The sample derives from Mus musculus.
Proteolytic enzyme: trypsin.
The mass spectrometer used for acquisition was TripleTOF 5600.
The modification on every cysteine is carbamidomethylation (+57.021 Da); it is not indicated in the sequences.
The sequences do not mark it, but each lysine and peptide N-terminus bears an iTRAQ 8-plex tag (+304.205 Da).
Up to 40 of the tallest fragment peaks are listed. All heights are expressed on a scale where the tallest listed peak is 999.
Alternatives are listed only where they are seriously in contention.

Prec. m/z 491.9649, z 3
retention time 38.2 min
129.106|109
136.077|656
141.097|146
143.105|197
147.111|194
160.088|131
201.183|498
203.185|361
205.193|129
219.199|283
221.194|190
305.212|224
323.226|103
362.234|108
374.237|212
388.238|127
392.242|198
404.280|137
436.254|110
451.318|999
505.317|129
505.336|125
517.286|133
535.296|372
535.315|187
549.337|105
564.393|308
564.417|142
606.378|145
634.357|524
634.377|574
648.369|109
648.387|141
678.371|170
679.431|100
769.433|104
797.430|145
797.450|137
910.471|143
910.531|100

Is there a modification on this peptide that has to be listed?
None.

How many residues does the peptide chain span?
Peptide length = 7 residues.

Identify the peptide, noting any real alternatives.
TELFDLK, fairly confident, 95%

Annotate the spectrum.
451.318 is y1 | 535.296 is b2 | 564.393 is y2 | 305.212 is intact tag | 910.471 is b5 | 648.387 is b3 | 517.286 is b2-H2O | 679.431 is y3

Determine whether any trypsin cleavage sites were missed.
It has none.

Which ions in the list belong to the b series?
b2, b3 and b5.

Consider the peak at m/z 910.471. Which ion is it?
The peak at m/z 910.471 belongs to b5, i.e. the first 5 residues (TELFD), charge 1+.